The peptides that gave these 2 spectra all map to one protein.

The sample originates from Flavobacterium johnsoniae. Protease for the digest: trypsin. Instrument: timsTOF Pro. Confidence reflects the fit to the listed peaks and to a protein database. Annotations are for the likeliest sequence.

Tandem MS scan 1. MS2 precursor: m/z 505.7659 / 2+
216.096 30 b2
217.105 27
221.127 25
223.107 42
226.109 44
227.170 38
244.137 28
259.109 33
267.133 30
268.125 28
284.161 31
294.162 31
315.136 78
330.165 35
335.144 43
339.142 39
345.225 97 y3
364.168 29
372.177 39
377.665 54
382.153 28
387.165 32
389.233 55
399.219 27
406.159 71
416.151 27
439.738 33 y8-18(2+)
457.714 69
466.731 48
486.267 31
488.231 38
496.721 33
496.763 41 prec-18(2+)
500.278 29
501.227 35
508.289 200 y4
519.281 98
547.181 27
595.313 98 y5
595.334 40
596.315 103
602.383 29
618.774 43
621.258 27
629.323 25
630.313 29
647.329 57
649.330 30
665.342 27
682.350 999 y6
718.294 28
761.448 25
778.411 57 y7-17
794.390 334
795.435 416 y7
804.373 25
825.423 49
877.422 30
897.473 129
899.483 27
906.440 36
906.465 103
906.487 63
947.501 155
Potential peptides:
1. NTLSSYAVR 99%

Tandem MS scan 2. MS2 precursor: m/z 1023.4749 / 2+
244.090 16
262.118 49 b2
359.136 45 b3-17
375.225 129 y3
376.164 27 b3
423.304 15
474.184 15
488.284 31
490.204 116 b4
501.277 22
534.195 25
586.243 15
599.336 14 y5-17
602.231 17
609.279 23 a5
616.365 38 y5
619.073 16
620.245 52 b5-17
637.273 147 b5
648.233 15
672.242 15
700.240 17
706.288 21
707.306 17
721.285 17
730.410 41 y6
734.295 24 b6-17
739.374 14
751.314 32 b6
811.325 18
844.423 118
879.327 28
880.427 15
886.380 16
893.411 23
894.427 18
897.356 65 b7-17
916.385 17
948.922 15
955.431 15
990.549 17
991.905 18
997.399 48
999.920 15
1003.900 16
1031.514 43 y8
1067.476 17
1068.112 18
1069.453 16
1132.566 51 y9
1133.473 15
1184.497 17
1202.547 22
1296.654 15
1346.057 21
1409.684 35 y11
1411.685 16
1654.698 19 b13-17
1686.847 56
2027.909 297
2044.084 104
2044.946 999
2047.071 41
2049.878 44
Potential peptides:
1. NFNNFNYTWDNQIDLK 99%

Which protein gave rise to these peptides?
TonB-linked outer membrane protein, SusC/RagA family (SAMN05444388_10710, A0A1M5QGJ0).

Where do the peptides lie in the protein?
NFNNFNYTWDNQIDLK (516-531), NTLSSYAVR (589-597).

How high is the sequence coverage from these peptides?
Covered residues: 25/1034 (2%).